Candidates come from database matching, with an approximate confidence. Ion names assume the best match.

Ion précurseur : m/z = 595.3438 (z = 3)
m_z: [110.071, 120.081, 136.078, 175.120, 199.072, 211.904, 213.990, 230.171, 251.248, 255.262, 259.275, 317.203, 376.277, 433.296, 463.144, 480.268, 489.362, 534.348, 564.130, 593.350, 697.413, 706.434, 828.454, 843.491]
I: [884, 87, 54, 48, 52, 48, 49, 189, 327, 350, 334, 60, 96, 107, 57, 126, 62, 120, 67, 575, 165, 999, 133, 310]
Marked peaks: 376.277 y1 | 433.296 y2 | 534.348 y3 | 697.413 y4 | 828.454 y5 | 317.203 b1 | 480.268 b2 | 593.350 b3 | 706.434 b4 | 843.491 b5 | 110.071 H immonium | 136.078 Y immonium | 230.171 tag ion
Peptide candidates: {"[+229.1629]-SYLLHLMYTGK[+229.1629]": "95%"}
Modified residues: a TMT 6/10/11-plex tag on the N-terminus and a TMT 6/10/11-plex tag on K11
Elemental formula: C78[13C]8H136N16[15N]2O20S
Precursor mass error: -0.7 ppm
Intensity explained: 72%
Neutral mass: 1783.010 Da
Stretches of unproven order: none

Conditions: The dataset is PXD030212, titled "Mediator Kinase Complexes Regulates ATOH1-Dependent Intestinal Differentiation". The sample was obtained from Mus musculus. Experimental condition: material: small intestinal organoids. For digestion, trypsin was used. Spectrometer: Orbitrap Exploris 480.